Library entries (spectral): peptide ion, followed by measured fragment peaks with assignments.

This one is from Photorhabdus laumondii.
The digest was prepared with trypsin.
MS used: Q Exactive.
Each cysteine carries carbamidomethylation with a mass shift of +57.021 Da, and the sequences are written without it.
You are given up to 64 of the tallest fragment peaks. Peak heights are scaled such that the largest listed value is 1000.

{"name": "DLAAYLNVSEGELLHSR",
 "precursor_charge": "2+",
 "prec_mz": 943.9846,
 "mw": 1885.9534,
 "peaks": [[136.076,96,"immonium Y"],[175.119,51,"y1"],[201.123,206,"a2"],[207.113,35,"internal-AY-28"],[228.134,36,"internal-LN"],[229.118,376,"b2"],[235.108,59,"internal-AY"],[249.160,36],[256.164,31,"internal-LAA"],[262.151,182,"y2"],[284.161,59],[300.155,739,"b3"],[306.145,76,"internal-AAY"],[350.134,33],[371.193,667,"b4"],[391.194,65,"internal-YLN"],[392.181,35],[399.210,257,"y3"],[418.197,58],[419.233,36,"internal-LAAY"],[421.172,68],[439.256,42],[463.217,60],[489.235,71],[506.262,114,"a5"],[512.294,133,"y4"],[516.244,63,"b5-18"],[534.256,327,"b5"],[561.303,35],[602.318,37],[619.346,34,"a6"],[620.820,44,"y11^2"],[625.379,129,"y5"],[647.341,119,"b6"],[677.360,55,"y12^2"],[744.354,49,"b7-17"],[750.375,29,"y13-17^2"],[754.417,31,"y6"],[758.888,77,"y13^2"],[761.384,59,"b7"],[794.413,54,"y14^2"],[794.911,58,"y14^2+i"],[811.442,291,"y7"],[829.928,45,"y15^2"],[830.428,57,"y15^2+i"],[860.450,128,"b8"],[935.472,55,"p-17^2"],[940.484,185,"y8"],[1009.511,39,"y9-18"],[1010.504,41,"y9-18+i"],[1027.517,1000,"y9"],[1108.572,27,"y10-18"],[1126.586,352,"y10"],[1223.599,86,"y11-17"],[1240.629,843,"y11"],[1251.600,34],[1336.684,71,"y12-17"],[1353.713,556,"y12"],[1364.677,35],[1499.749,38,"y13-17"],[1516.776,272,"y13"],[1587.816,98,"y14"],[1588.813,110,"y14+i"],[1658.859,33,"y15"]]}
Estimated probability: 99%

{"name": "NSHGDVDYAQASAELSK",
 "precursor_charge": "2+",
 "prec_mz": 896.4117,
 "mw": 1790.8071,
 "peaks": [[129.103,95,"y1-18"],[130.086,62,"y1-17"],[147.113,136,"y1"],[195.088,79,"internal-HG"],[201.087,39,"internal-AE"],[216.134,72,"y2-18"],[225.099,50,"internal-SH"],[234.145,401,"y2"],[288.119,47,"internal-SAE"],[291.120,101],[303.120,194],[310.115,105,"internal-HGD"],[321.131,225,"b3-18"],[339.142,327,"b3"],[347.229,288,"y3"],[396.163,120,"b4"],[409.183,55,"internal-HGDV"],[476.272,149,"y4"],[494.164,55,"b5-17"],[511.190,245,"b5"],[524.209,88],[544.226,78,"b10^2"],[547.308,136,"y5"],[579.745,105,"b11^2"],[582.265,69,"a6"],[593.237,44,"b6-17"],[610.259,239,"b6"],[614.256,83,"b12-18^2"],[623.260,51,"b12^2"],[634.341,257,"y6"],[649.772,89,"b13-18^2"],[705.378,252,"y7"],[708.261,46,"b7-17"],[723.301,63,"b14^2"],[725.285,239,"b7"],[786.871,75,"y15-18^2"],[795.874,1000,"y15^2"],[816.411,53,"y8-17"],[833.436,158,"y8"],[835.376,79],[839.390,163,"y16^2"],[860.356,39],[870.380,47],[878.405,54],[878.894,109],[887.408,232,"p-18^2"],[887.903,488,"p-17^2"],[888.390,357,"p-17^2+i"],[889.354,55],[904.475,204,"y9"],[959.387,173,"b9"],[1067.537,279,"y10"],[1087.443,153,"b10"],[1158.480,124,"b11"],[1182.566,347,"y11"],[1244.520,51],[1245.514,91,"b12"],[1281.634,175,"y12"],[1298.532,40,"b13-18"],[1316.554,43,"b13"],[1396.663,148,"y13"],[1445.594,186,"b14"],[1453.683,589,"y14"],[1558.682,87,"b15"]]}
Estimated probability: 99%